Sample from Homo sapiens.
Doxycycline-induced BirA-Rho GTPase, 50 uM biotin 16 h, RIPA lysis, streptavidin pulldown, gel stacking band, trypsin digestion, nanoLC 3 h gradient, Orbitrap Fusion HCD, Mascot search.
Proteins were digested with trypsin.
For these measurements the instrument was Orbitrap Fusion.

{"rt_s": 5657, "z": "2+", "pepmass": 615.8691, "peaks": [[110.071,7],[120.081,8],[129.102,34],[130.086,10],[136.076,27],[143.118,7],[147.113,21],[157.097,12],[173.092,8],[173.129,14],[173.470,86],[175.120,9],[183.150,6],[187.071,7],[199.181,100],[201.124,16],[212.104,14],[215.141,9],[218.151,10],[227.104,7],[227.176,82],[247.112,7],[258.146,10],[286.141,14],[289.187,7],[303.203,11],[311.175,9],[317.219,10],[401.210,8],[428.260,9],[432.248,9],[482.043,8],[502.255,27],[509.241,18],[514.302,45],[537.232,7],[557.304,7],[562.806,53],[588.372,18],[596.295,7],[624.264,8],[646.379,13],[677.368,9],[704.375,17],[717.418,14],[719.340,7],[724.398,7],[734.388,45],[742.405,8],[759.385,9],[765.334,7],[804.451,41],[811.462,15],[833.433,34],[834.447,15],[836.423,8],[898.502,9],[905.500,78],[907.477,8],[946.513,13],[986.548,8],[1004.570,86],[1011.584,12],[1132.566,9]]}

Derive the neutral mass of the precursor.
In daltons, 1229.724, from (m/z − 1.00728) × 2.

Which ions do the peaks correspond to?
147.113 = y1 +K, 317.219 = y3 +AV, 432.248 = y4 +D, 646.379 = y6 +TL, 717.418 = y7 +A, 804.451 = y8 +S, 905.500 = y9 +T, 1004.570 = y10 +V, 227.176 = b2 +LI, 129.102 = y1-H2O, 130.086 = y1-NH3, 986.548 = y10-H2O, 199.181 = a2, 286.141 = DAV internal

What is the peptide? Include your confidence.
1. LIVTSATLDAVK, 98%

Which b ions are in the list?
b2.

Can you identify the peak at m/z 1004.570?
m/z 1004.570 is identified as y10, representing the last 10 residues (VTSATLDAVK), charge 1+.

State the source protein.
ATP-dependent RNA helicase DHX8 (DHX8, Q14562), residues 713 to 724.